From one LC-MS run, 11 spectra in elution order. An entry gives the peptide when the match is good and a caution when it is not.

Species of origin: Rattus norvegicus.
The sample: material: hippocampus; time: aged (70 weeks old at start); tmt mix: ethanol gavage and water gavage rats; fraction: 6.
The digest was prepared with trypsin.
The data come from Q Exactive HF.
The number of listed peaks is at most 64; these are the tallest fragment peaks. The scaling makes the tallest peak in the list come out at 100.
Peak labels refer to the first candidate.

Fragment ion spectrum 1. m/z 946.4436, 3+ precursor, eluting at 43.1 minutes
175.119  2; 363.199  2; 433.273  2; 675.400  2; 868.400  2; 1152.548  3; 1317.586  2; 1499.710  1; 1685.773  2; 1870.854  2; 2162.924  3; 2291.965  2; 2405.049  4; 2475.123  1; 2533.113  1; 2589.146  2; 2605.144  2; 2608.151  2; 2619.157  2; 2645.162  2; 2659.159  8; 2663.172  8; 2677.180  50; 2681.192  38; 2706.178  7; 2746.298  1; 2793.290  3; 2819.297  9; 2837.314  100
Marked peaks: y1+ +R 175.12, y3+ +ST 363.20, y8+ 868.40, y11+ +GQV 1152.55, y20+ 2162.92, y21+ +E 2291.97, y22+ +L 2405.05, b1+ +[TMTpro]-Q 433.27, b3+ +LE 675.40, b10+ 1499.71, b12+ +GE 1685.77, b14+ +GQ 1870.85, b20+ 2475.12, precursor+ 2837.31
Putative peptide: [TMTpro]-QLEQQSAVC[Carbamidomethyl]EGEGQVTSTSESTR with a sodium ion in place of a proton (+21.982 Da); the site is not settled, low, 40%; another sequence or form, low, 60%

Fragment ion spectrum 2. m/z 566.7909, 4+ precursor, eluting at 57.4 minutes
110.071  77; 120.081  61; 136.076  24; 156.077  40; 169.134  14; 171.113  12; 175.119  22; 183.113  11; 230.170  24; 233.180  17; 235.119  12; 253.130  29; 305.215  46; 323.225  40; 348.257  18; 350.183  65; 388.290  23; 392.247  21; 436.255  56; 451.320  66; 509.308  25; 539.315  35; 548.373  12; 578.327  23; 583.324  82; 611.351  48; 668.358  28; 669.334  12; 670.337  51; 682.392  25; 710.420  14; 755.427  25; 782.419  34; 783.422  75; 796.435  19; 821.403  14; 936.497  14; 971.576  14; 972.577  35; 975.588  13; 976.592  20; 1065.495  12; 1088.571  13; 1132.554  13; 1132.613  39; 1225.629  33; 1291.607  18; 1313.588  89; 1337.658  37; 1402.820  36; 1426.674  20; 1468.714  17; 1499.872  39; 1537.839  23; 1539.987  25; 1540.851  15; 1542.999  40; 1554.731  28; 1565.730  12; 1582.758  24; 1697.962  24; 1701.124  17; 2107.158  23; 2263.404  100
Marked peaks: y1+ +K[TMTpro] 451.32, y2+ +C[Carbamidomethyl] 611.35, y3+ +V 710.42, y6+ +D[Cation:Na]LQ 1088.57, y7+ +H 1225.63, y9+ +NE 1468.71, y10+ +N 1582.76, b1+ +[TMTpro]-M 436.26, b2+ +F 583.32, b3+ +V 682.39, b4+ +N 796.44, b8+ 1313.59, b9+ +L 1426.67, b10+ +Q 1554.73, y8-NH3+ 1337.66, y10-NH3+ 1565.73, immonium H 110.07, immonium F 120.08, cleaved tag 305.22
Putative peptide: [TMTpro]-MFVNNEHDLQVC[Carbamidomethyl]K[TMTpro] and a sodium ion in place of a proton (+21.982 Da), position not fixed by the fragments, fairly high, 90%

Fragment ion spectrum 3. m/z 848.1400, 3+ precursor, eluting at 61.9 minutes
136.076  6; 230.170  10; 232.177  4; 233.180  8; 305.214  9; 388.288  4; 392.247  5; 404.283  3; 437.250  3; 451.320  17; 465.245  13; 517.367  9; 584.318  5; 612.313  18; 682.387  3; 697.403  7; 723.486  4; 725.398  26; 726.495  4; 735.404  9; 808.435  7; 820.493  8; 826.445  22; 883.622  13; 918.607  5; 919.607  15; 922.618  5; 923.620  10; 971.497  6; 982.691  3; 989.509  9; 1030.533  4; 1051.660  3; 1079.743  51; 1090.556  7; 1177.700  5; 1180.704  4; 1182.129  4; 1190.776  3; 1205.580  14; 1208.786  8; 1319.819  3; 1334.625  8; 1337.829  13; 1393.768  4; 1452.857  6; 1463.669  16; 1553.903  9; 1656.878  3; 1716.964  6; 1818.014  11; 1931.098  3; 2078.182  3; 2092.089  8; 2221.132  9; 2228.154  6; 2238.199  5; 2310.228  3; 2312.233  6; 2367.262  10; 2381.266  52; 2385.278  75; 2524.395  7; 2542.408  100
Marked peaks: y1+ +K[TMTpro] 451.32, y2+ +K[TMTpro] 883.62, y3+ +V 982.69, y4+ +P 1079.74, y5+ +E 1208.79, y6+ +E 1337.83, y7+ +D 1452.86, y8+ +T 1553.90, y9+ +Y 1716.96, y10+ +T 1818.01, y11+ +I 1931.10, y12+ +F 2078.18, b1+ +[TMTpro]-C[Carbamidomethyl] 465.25, b2+ +F 612.31, b3+ +I 725.40, b4+ +T 826.45, b5+ +Y 989.51, b6+ +T 1090.56, b7+ +D 1205.58, b8+ +E 1334.63, b9+ +E 1463.67, b12+ +PVK[TMTpro] 2092.09, y5-H2O+ 1190.78, y6-H2O+ 1319.82, b4-H2O+ 808.44, b5-H2O+ 971.50, a1+ 437.25, a2+ 584.32, a3+ 697.40, precursor+ 2542.41, immonium Y 136.08, cleaved tag 305.21
Putative peptide: [TMTpro]-C[Carbamidomethyl]FITYTDEEPVK[TMTpro]K[TMTpro], high, 99%

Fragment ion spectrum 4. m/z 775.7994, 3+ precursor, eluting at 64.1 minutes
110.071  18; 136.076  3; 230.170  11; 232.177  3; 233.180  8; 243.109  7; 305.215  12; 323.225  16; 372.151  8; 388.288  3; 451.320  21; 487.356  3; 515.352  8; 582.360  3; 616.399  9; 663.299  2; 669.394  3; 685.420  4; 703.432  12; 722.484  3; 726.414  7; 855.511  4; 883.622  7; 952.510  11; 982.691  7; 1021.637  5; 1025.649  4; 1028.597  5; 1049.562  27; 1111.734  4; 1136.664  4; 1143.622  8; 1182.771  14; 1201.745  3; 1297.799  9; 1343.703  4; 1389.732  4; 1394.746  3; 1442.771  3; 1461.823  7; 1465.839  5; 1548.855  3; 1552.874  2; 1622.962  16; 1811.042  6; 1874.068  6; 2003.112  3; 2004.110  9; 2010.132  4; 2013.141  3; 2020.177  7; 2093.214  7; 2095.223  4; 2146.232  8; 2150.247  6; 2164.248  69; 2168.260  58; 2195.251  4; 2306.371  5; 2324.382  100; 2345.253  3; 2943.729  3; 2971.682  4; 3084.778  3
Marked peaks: y1+ +K[TMTpro] 451.32, y2+ +K[TMTpro] 883.62, y3+ +V 982.69, y4+ +E 1111.73, y5+ +A 1182.77, y6+ +D 1297.80, y9+ +PLD 1622.96, y11+ +TS 1811.04, b2+ +[TMTpro]-PL 515.35, b3+ +T 616.40, b4+ +S 703.43, b7+ +PLD 1028.60, b8+ +D 1143.62, b10+ +AE 1343.70, b11+ +V 1442.77, b4-H2O+ 685.42, a2+ 487.36, cleaved tag 305.22
Putative peptide: [TMTpro]-PLTSPLDDAEVK[TMTpro]K[TMTpro], high, 99%

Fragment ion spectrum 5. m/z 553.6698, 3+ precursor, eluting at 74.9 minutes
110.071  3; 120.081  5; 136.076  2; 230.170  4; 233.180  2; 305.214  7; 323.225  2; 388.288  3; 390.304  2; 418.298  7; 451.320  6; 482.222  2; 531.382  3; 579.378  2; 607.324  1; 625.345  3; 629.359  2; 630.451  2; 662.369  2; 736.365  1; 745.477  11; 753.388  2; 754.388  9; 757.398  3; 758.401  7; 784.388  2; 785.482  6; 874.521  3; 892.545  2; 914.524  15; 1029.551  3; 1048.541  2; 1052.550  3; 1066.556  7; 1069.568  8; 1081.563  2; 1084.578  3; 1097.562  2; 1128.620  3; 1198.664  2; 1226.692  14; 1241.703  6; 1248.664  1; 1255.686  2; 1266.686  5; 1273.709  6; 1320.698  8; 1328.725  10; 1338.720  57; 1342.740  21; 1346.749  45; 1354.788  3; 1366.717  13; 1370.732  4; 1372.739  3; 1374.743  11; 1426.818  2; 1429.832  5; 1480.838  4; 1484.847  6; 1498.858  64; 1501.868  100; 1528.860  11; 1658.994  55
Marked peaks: no ion series assigned
Putative peptide: unidentified

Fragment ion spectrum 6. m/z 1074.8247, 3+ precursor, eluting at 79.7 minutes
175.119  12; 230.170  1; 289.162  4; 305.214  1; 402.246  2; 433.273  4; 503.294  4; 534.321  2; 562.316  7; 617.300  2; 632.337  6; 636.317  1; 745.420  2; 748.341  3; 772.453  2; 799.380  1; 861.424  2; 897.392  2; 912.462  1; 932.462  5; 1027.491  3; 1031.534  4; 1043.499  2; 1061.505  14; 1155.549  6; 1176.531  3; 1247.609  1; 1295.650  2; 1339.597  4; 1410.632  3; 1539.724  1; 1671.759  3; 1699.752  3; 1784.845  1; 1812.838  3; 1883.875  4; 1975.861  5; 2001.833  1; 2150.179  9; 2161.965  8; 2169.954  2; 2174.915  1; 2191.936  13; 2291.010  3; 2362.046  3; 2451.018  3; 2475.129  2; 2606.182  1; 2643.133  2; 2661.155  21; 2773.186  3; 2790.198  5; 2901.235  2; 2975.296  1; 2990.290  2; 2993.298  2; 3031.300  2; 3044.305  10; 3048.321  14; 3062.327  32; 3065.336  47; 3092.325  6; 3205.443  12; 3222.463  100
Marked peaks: no ion series assigned
Putative peptide: no reliable match

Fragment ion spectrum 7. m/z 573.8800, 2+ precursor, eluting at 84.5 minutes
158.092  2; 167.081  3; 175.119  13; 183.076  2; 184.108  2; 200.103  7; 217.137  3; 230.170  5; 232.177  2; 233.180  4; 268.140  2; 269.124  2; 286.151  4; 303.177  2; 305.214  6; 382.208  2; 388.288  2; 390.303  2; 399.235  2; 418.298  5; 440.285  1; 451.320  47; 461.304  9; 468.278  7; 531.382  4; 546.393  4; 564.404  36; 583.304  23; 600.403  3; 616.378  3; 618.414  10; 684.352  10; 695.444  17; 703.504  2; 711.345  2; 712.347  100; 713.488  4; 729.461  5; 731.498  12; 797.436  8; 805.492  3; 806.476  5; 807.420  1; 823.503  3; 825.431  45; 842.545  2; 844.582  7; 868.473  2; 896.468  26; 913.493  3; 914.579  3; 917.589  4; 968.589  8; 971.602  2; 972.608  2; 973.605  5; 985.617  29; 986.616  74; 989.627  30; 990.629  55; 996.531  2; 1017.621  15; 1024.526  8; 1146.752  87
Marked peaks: y1+ +R 175.12, y2+ +Q 303.18, y5+ +SIL 616.38, y6+ +L 729.46, b1+ +[TMTpro]-L 418.30, b2+ +L 531.38, b3+ +S 618.41, b4+ +I 731.50, b5+ +L 844.58, y1-NH3+ 158.09, y2-NH3+ 286.15, y3-NH3+ 399.24, b3-H2O+ 600.40, b4-H2O+ 713.49, a1+ 390.30, a4+ 703.50, precursor+ 1146.75, cleaved tag 305.21
Putative peptide: [TMTpro]-LLSILQR, medium, 75%; another sequence or form, very low, 25%

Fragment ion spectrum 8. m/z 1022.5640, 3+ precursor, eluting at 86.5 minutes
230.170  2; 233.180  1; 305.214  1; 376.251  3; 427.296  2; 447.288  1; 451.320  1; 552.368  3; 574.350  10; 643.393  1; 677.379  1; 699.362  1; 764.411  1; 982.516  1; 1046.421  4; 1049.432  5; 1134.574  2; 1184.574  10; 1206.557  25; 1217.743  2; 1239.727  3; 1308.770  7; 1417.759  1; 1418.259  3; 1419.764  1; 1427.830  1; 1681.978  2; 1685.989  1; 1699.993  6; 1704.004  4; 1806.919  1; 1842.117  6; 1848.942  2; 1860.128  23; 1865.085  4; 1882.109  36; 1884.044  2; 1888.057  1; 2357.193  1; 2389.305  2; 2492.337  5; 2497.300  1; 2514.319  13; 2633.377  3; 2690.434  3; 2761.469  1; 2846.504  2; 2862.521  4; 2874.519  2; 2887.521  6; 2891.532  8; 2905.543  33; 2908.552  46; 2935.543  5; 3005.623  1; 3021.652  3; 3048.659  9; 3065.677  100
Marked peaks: y1+ +K[TMTpro] 451.32, y2+ +T 552.37, y9+ 1217.74, y14+ 1860.13, y19+ 2389.31, y22+ +ATE 2690.43, b1+ +[TMTpro]-A 376.25, b2+ +A 447.29, b4+ +TE 677.38, b5+ +S 764.41, b7+ +FA 982.52, b9+ +SD[Cation:Na] 1206.56, b14+ 1848.94, b21+ 2514.32, y14-H2O+ 1842.12, b21-NH3+ 2497.30, precursor+ 3065.68, internal-PILYR 643.39, cleaved tag 305.21
Putative peptide: [TMTpro]-AATESFASDPILYRPVAVALDTK[TMTpro] + a sodium ion in place of a proton (+21.982 Da) (site open), low, 40%; another sequence or form, low, 60%

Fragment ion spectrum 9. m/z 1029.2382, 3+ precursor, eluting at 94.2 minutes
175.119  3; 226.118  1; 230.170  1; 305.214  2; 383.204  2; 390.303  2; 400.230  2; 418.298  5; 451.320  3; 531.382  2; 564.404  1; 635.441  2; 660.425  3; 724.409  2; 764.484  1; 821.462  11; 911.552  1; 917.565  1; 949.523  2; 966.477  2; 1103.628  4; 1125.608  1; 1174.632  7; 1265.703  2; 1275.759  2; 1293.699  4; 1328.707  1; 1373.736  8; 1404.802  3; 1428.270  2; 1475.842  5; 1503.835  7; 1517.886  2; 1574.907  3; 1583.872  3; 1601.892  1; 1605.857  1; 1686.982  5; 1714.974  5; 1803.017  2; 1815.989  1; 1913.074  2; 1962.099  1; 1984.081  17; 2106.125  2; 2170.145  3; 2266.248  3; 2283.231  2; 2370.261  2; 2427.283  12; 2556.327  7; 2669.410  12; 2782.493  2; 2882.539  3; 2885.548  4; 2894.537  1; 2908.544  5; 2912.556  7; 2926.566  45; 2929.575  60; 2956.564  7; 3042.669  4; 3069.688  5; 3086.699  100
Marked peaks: y1+ +R 175.12, y3+ +PQ 400.23, y7+ 724.41, y8+ +P 821.46, y9+ +Q 949.52, y11+ +PQ 1174.63, b1+ +[TMTpro]-L 418.30, b2+ +L 531.38, b3+ +E 660.43, b6+ +GSL 917.57, b8+ +GE[Cation:Na] 1125.61, b10+ +PA 1293.70, b12+ +PL 1503.84, y3-NH3+ 383.20, b26-NH3+ 2894.54, a1+ 390.30, a10+ 1265.70, a12+ 1475.84, cleaved tag 305.21
Putative peptide: [TMTpro]-LLEGSLGEPAPLPLPTPQQPPAGVPQR + a sodium ion in place of a proton (+21.982 Da) (site open), fairly high, 90%

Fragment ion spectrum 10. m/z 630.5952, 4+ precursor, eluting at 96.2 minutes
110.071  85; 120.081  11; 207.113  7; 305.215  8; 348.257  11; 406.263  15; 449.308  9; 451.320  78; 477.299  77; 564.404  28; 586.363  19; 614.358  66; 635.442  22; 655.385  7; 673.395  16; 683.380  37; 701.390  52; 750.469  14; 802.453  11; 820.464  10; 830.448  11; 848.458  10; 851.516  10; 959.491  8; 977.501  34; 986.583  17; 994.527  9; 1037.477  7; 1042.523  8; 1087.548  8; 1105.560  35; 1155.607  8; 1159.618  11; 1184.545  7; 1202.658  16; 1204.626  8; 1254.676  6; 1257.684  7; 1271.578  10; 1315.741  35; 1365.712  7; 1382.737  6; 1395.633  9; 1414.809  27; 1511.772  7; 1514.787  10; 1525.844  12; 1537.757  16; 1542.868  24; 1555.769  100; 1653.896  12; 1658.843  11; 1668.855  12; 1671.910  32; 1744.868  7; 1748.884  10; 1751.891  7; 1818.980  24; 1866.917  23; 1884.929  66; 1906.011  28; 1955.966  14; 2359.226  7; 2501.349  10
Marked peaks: y1+ +K[TMTpro] 451.32, y2+ +I 564.40, y3+ +A 635.44, y4+ +D 750.47, y5+ +T 851.52, y8+ +TD[Cation:Na]I 1202.66, y9+ +L 1315.74, y10+ +V 1414.81, y11+ +Q 1542.87, y12+ +E 1671.91, y13+ +F 1818.98, y14+ +S 1906.01, b1+ +[TMTpro]-T 406.26, b2+ +A 477.30, b3+ +H 614.36, b4+ +S 701.39, b5+ +F 848.46, b6+ +E 977.50, b7+ +Q 1105.56, b8+ +V 1204.63, b11+ +LTD[Cation:Na] 1555.77, b12+ +I 1668.86, b14+ +TD 1884.93, b15+ +A 1955.97, y11-NH3+ 1525.84, y12-H2O+ 1653.90, b4-H2O+ 683.38, b5-H2O+ 830.45, b6-H2O+ 959.49, b7-H2O+ 1087.55, b11-H2O+ 1537.76, b13-H2O+ 1751.89, b14-H2O+ 1866.92, a2+ 449.31, a3+ 586.36, a4+ 673.40, a5+ 820.46, immonium H 110.07, immonium F 120.08, cleaved tag 305.22
Putative peptide: [TMTpro]-TAHSFEQVLTDITDAIK[TMTpro] + a sodium ion in place of a proton (+21.982 Da) (site open), fairly high, 90%

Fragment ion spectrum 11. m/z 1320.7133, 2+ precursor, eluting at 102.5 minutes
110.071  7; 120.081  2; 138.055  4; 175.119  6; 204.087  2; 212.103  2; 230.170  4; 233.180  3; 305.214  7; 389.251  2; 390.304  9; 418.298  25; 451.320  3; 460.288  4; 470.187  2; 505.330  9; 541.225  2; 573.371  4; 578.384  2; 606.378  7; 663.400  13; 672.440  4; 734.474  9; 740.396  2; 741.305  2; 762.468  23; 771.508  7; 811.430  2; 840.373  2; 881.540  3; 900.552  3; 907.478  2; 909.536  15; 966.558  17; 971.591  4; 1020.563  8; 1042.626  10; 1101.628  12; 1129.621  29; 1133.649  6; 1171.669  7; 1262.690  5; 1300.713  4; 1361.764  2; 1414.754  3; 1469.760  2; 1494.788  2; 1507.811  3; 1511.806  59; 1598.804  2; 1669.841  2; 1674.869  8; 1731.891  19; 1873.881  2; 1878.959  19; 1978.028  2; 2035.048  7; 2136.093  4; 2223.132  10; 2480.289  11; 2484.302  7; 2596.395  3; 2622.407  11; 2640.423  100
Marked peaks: y1+ +R 175.12, y3+ +TL 389.25, y4+ +A 460.29, y5+ +L 573.37, y6+ +V 672.44, y7+ +V 771.51, y8+ +E 900.55, y9+ +A 971.59, y10+ +A 1042.63, y11+ +E 1171.67, y12+ +E 1300.71, y13+ +N 1414.75, y14+ +P 1511.81, y15+ +Y 1674.87, y16+ +G 1731.89, y17+ +F 1878.96, y18+ +V 1978.03, y19+ +G 2035.05, y20+ +T 2136.09, y21+ +S 2223.13, b1+ +[TMTpro]-I 418.30, b2+ +S 505.33, b3+ +T 606.38, b4+ +G 663.40, b5+ +V 762.47, b6+ +F 909.54, b7+ +G 966.56, b8+ +Y 1129.62, b11+ +PNE 1469.76, b12+ +E 1598.80, b13+ +A 1669.84, y14-NH3+ 1494.79, a1+ 390.30, a3+ 578.38, a5+ 734.47, a6+ 881.54, a8+ 1101.63, precursor+ 2640.42, internal-PN 212.10, internal-PNEE 470.19, internal-PNEEA 541.23, immonium F 120.08, cleaved tag 305.21
Putative peptide: [TMTpro]-ISTGVFGYPNEEAAEVVLATLR, high, 99%